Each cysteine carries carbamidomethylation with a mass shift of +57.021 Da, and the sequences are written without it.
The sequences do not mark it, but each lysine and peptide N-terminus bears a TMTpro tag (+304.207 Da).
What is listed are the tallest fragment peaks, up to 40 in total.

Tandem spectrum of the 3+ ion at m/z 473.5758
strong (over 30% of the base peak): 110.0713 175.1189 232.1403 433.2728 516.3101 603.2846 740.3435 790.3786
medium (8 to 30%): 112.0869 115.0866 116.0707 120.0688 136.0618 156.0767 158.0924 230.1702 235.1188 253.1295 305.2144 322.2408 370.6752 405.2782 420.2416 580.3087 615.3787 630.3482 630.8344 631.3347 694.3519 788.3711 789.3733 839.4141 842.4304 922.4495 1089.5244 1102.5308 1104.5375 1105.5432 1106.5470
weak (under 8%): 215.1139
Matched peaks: y1 +R (175.1189), y5 (603.2846), y6 +H (740.3435), y6++ (370.6752), y7 +V (839.4141), b1 +Q (433.2728), b2 +M(ox) (580.3087), y1-NH3 (158.0924), y8-CH4SO (922.4495), b2-CH4SO (516.3101), b3-CH4SO (615.3787), a1 (405.2782), H immonium (110.0713), R-NH3 immonium (112.0869), cleaved tag (305.2144)
Peptide call: QM(ox)VHEGNQR
ID confidence: confident
Competing matches: none
PTMs: oxidation on M2
Formula: C51[13C]7H96N18[15N]2O19S
Cleavages seen: 5 of 8
Neutral mass: 1417.706 Da
Stretches of unproven order: E5-Q8

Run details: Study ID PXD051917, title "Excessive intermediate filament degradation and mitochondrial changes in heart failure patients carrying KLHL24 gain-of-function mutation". The specimen is from Homo sapiens. Enzyme: trypsin. The spectra come from Orbitrap Exploris 480, and fragmentation was by HCD.